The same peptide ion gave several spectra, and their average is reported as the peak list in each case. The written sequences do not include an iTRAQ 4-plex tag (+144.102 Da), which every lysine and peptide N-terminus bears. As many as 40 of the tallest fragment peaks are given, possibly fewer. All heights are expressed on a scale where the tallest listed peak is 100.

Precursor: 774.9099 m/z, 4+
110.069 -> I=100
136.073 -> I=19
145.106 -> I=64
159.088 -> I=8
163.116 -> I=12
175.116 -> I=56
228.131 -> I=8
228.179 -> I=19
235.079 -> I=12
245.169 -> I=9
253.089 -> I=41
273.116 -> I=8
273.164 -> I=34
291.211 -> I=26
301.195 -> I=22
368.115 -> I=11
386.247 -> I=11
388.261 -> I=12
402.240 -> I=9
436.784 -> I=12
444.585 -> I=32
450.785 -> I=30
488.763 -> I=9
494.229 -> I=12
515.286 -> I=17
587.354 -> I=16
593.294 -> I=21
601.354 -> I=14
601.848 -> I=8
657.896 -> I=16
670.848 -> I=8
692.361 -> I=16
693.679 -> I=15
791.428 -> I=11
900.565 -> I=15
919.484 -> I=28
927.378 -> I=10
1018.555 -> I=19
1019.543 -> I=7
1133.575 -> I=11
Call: QIELKPGFLMEHDHDVGAVVVGFDR 0.99
Modifications: only the fixed ones; Explained intensity: 72%; Backbone bonds with an ion: 14 of 24
Peak assignments: 110.069 -> immonium H; 145.106 -> intact tag; 175.116 -> y1; 228.131 -> internal-VGA; 245.169 -> a1; 253.089 -> internal-HD; 273.116 -> y2-NH3; 273.164 -> b1; 368.115 -> internal-DHD; 386.247 -> b2; 450.785 -> b5(2+); 494.229 -> y4; 515.286 -> b3; 593.294 -> y5; 601.354 -> b8(2+); 601.848 -> b8(2+) M+1; 657.896 -> b9(2+); 692.361 -> y6; 693.679 -> b15(3+); 791.428 -> y7; 900.565 -> b5; 919.484 -> y9; 1018.555 -> y10; 1019.543 -> y10 M+1; 1133.575 -> y11

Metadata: The sample was prepared from Arabidopsis thaliana. Fragmented by HCD.